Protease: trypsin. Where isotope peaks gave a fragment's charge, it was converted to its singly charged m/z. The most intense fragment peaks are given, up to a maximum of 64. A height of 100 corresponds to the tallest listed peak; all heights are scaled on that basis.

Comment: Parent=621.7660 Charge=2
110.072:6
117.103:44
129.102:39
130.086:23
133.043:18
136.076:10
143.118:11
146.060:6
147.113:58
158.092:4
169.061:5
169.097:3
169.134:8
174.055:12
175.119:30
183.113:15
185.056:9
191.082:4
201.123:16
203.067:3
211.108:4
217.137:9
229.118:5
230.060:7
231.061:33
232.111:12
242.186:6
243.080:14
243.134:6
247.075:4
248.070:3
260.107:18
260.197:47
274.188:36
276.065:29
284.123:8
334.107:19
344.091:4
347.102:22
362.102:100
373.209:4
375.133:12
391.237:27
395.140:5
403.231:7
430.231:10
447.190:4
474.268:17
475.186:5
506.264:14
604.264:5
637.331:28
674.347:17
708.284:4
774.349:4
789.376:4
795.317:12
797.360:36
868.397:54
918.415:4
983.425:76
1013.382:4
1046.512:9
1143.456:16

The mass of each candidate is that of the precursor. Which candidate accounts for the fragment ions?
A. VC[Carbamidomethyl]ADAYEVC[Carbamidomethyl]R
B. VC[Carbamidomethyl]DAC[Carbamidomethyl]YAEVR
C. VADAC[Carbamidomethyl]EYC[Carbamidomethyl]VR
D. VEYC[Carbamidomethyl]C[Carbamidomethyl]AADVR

The peptide is VC[Carbamidomethyl]DAC[Carbamidomethyl]YAEVR (B).

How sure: almost certain, 99%
Labelled peaks: 133.043 imm. C(cam), 136.076 imm. Y, 158.092 y1-NH3, 175.119 y1, 232.111 a2, 260.107 b2, 274.188 y2, 347.102 internal C[Carbamidomethyl]DA, 375.133 b3, 395.140 internal AC[Carbamidomethyl]Y, 403.231 y3, 474.268 y4, 637.331 y5, 797.360 y6, 868.397 y7, 983.425 y8, 1143.456 y9